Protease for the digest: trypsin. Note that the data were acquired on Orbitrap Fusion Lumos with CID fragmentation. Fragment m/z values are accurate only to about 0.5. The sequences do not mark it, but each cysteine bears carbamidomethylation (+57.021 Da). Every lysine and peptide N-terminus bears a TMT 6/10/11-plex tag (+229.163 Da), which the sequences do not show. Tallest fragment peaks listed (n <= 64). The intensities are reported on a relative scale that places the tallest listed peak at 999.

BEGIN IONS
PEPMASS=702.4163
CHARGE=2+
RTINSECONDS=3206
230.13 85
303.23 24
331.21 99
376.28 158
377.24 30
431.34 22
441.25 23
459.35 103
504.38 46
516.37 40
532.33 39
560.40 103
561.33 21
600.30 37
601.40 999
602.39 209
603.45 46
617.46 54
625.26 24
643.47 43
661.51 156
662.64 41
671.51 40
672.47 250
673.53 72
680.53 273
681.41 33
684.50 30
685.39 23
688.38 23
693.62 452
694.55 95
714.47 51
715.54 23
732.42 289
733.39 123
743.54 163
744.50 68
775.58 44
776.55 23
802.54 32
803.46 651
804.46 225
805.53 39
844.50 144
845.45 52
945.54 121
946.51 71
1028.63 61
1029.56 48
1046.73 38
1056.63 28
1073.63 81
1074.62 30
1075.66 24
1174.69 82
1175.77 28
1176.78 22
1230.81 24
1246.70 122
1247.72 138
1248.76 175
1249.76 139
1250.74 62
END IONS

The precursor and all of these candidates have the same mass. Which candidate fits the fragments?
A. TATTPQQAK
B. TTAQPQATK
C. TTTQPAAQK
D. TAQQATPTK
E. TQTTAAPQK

(E)
Ion types: b and y; matched: 4 for A, 4 for B, 7 for C, 4 for D and 15 for E.

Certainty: confident, 99%
Assigned peaks: a(1) at 303.23; b(1) at 331.21; y(1) at 376.28; y(1) 13C at 377.24; a(2) at 431.34; b(2)-H2O at 441.25; b(2) at 459.35; y(2) at 504.38; a(3) at 532.33; b(3) at 560.40; b(3) 13C at 561.33; y(3) at 601.40; y(3) 13C at 602.39; b(4)-H2O at 643.47; b(4) at 661.51; b(4) 13C at 662.64; y(4) at 672.47; y(4) 13C at 673.53; prec-H2O²⁺ at 693.62; b(5)-H2O at 714.47; b(5) at 732.42; b(5) 13C at 733.39; y(5) at 743.54; y(5) 13C at 744.50; b(6) at 803.46; b(6) 13C at 804.46; y(6) at 844.50; y(6) 13C at 845.45; y(7) at 945.54; y(7) 13C at 946.51; b(8) at 1028.63; b(8) 13C at 1029.56; y(8)-NH3 at 1056.63; y(8) at 1073.63; y(8) 13C at 1074.62